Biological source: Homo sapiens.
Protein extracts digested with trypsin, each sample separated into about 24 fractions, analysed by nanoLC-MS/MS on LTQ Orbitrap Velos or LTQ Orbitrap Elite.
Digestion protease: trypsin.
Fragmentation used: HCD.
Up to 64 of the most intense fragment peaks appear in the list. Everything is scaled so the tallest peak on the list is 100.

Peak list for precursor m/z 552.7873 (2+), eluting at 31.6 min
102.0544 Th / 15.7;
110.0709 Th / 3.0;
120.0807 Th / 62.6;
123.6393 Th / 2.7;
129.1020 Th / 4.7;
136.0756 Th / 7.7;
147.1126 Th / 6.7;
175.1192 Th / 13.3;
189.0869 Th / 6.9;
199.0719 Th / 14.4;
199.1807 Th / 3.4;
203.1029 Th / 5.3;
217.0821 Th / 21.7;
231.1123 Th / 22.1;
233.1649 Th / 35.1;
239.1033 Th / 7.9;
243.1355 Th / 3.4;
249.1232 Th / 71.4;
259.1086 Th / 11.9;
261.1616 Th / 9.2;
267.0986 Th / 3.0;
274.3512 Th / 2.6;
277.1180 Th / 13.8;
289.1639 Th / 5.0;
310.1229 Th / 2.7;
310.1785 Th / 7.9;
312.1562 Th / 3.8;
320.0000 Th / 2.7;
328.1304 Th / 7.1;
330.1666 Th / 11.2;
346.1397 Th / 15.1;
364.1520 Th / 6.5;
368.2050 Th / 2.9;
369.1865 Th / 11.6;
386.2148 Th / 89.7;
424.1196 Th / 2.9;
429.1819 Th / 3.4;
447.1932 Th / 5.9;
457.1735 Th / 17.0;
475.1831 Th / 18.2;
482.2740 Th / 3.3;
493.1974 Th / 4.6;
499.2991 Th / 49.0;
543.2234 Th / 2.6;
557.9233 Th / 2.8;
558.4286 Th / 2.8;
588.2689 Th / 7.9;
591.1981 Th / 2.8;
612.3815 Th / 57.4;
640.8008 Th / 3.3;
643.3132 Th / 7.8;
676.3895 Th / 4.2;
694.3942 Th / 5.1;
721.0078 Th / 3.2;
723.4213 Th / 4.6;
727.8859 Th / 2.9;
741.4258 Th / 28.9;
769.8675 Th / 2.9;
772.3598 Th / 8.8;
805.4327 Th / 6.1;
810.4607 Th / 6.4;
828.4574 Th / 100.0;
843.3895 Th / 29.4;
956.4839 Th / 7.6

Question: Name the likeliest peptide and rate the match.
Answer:
- EFSELLPNR: 99%

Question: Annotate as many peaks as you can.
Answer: y1 (175.1192); y2 (289.1639); y3 (386.2148); y4 (499.2991); y5 (612.3815); y6 (741.4258); y7 (828.4574); b2 (277.1180); b3 (364.1520); b4 (493.1974); y3-H2O (368.2050); y3-NH3 (369.1865); y4-NH3 (482.2740); y6-H2O (723.4213); b2-H2O (259.1086); b3-H2O (346.1397); b4-H2O (475.1831); b5-H2O (588.2689); a1 (102.0544); a2 (249.1232); SE-CO internal (189.0869); SE-H2O internal (199.0719); SE internal (217.0821); EL internal (243.1355); SEL-H2O internal (312.1562); SEL internal (330.1666); imm. F (120.0807)

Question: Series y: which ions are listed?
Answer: y1, y2, y3, y4, y5, y6 and y7.